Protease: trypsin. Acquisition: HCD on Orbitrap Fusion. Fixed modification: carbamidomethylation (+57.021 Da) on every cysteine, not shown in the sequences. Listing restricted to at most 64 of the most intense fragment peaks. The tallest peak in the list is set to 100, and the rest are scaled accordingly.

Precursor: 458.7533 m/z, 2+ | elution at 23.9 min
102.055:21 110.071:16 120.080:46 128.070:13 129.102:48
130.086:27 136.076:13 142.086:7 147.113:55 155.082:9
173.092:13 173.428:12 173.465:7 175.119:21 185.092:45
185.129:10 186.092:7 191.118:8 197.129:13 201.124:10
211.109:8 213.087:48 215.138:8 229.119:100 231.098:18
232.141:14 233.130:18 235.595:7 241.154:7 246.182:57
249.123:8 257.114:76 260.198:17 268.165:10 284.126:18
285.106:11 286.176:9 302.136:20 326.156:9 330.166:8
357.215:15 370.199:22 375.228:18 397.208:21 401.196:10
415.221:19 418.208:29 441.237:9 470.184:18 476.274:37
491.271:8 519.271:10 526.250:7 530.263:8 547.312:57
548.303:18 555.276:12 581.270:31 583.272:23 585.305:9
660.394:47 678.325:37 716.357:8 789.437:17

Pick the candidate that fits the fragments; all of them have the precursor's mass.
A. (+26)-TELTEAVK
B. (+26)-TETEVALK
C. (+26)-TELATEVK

C - (+26)-TELATEVK.

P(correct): 85%
What each peak is: y1 at 147.113, y2 at 246.182, y3 at 375.228, y4 at 476.274, y5 at 547.312, y6 at 660.394, y7 at 789.437, b1 at 128.070, b2 at 257.114, b3 at 370.199, b4 at 441.237, y1-H2O at 129.102, y1-NH3 at 130.086, y3-H2O at 357.215, a2 at 229.119, int. AT-H2O at 155.082, int. AT at 173.092, int. LA at 185.129, int. TE-H2O at 213.087, int. TE at 231.098, int. LAT-H2O at 268.165, int. ATE-H2O at 284.126, int. LAT at 286.176, int. ATE at 302.136, int. TEV at 330.166, int. ELAT at 415.221, imm. E at 102.055